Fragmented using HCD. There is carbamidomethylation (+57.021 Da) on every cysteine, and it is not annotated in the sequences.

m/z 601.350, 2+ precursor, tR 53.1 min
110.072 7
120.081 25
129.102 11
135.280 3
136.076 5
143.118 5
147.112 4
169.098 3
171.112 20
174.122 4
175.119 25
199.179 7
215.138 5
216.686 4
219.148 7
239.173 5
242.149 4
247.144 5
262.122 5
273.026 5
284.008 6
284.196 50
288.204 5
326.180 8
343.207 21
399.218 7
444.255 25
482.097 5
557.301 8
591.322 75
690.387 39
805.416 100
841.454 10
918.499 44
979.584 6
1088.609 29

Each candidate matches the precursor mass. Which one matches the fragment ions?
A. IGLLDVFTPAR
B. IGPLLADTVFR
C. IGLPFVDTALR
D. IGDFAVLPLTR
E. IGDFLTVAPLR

Answer: A
Matched b and y ion counts: 10 for A, 3 for B, 6 for C, 3 for D and 4 for E.

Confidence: 99%
Fragment annotation: 805.416 (y7); 591.322 (y5); 284.196 (b3); 918.499 (y8); 690.387 (y6); 1088.609 (y10); 120.081 (imm F); 175.119 (y1); 444.255 (y4); 343.207 (y3); 171.112 (b2); 326.180 (y3-NH3); 219.148 (VF-CO internal); 247.144 (VF internal); 143.118 (a2); 169.098 (PA internal)